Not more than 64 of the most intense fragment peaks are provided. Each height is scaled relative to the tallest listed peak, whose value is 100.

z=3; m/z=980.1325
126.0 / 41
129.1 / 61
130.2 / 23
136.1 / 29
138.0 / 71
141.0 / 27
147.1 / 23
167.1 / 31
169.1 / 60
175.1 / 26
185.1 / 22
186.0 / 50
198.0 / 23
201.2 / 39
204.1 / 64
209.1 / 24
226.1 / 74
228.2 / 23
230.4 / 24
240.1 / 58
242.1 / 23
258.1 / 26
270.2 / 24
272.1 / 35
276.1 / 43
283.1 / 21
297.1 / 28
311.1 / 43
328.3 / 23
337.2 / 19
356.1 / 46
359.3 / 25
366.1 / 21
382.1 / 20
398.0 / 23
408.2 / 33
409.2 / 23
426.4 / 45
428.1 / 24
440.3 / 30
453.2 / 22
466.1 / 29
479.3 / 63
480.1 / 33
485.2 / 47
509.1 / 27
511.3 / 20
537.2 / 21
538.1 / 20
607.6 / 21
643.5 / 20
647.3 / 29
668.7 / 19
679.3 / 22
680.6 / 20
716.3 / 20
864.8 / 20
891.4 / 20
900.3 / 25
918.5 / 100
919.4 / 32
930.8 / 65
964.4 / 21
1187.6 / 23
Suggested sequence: no peptide assigned

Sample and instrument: Biological source: Mus musculus. Measurements were performed with Orbitrap Fusion Lumos as the instrument. Expect fragment mass errors of up to 0.5 m/z.